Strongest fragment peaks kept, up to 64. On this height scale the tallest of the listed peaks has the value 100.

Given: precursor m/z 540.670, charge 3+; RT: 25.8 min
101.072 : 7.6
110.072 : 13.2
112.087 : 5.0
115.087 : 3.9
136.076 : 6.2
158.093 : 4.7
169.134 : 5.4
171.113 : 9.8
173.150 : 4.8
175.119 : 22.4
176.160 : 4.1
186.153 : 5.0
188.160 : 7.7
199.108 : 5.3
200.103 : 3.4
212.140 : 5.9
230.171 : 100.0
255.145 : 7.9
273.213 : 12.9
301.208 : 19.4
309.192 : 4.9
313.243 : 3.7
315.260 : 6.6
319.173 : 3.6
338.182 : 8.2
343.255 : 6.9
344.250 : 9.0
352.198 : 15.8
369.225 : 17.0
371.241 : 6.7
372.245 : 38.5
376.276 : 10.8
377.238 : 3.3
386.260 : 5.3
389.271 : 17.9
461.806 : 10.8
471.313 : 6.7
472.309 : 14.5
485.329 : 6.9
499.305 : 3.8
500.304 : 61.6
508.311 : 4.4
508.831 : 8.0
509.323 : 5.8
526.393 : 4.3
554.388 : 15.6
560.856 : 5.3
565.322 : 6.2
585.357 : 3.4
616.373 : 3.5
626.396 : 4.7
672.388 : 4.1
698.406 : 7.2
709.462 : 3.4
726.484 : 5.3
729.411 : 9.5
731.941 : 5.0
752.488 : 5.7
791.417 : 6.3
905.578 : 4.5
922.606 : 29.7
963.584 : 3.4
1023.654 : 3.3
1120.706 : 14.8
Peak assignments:
* 175.119 = y1
* 369.225 = y3
* 726.484 = y4
* 922.606 = y6
* 461.806 = y6++
* 1023.654 = y7
* 1120.706 = y8
* 560.856 = y8++
* 301.208 = b1
* 372.245 = b2
* 500.304 = b3
* 698.406 = b5
* 626.396 = b8++
* 158.093 = y1-NH3
* 255.145 = y2-NH3
* 352.198 = y3-NH3
* 709.462 = y4-NH3
* 905.578 = y6-NH3
* 616.373 = y9-NH3++
* 273.213 = a1
* 344.250 = a2
* 472.309 = a3
* 171.113 = int(PT-CO)
* 199.108 = int(PT)
* 200.103 = int(AQ)
* 554.388 = int(PVK[+229.1629])
* 752.488 = int(PTPVK[+229.1629])
* 101.072 = Q immonium
* 112.087 = R-NH3 immonium
* 230.171 = cleaved tag
Assignment: [+229.1629]-AAQPTPVK[+229.1629]PPR, probability 90%
Formula: C68[13C]8H128N18[15N]2O18
Calculated mass: 1618.9925 Da
Share of listed intensity explained: 69%
Bonds covered: 8 of 10
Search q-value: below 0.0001
Observed mass: 1618.988 Da

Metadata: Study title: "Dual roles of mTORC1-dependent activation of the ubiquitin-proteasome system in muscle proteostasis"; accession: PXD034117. The material is from Mus musculus. Sample conditions: material: skeletal muscle. enzyme=trypsin. Which instrument? Q Exactive HF.